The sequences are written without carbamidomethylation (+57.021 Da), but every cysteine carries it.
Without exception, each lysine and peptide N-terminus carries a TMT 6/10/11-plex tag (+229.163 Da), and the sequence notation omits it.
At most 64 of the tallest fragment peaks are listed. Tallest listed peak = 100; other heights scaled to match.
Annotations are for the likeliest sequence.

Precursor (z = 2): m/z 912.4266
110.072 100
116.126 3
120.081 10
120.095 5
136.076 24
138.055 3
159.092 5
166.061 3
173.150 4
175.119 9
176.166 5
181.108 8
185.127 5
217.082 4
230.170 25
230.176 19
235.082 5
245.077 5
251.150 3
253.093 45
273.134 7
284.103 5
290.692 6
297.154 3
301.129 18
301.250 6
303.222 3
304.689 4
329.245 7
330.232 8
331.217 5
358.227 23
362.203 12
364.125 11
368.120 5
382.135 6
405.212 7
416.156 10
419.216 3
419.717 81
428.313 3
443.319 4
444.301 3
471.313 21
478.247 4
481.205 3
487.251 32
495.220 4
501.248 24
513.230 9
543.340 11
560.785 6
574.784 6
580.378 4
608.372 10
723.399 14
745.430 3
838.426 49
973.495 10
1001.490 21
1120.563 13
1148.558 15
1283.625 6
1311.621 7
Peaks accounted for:
ion	m/z
y4	513.230
b1 +Q	358.227
b2 +L	471.313
b3 +H	608.372
b4 +D	723.399
b5 +D	838.426
b6 +Y	1001.490
b6++	501.248
b7 +F	1148.558
b7++	574.784
b8 +Y	1311.621
y4-H2O	495.220
a1	330.232
a2	443.319
a3	580.378
a6	973.495
a7	1120.563
a8	1283.625
internal-DE-CO	217.082
internal-DE	245.077
internal-LH	251.150
internal-HD	253.093
internal-YH-CO	273.134
internal-YH	301.129
internal-HDE-H2O	364.125
internal-HDD	368.120
internal-HDE	382.135
internal-YHD	416.156
internal-LHDD	481.205
immonium H	110.072
immonium F	120.081
immonium Y	136.076
tag ion	230.170
Proposed peptides:
#1 QLHDDYFYHDEL (secure, 99%)
Mods: only the fixed ones; Calculated mass: 1822.8365 Da; Error: +1.2 ppm; Matched intensity: 65%; Backbone bonds with an ion: 8 of 11; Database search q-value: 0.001; Source protein: Reticulocalbin-2 (RCN2, Q14257); Order not shown by the fragments: H9-L12

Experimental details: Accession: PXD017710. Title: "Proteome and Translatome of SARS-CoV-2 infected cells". The specimen is from Homo sapiens. Recorded for this sample: run type: fraction series; material: cells; fraction: 1. The digest was prepared with trypsin. Fragmentation by HCD; spectra measured on Q Exactive HF.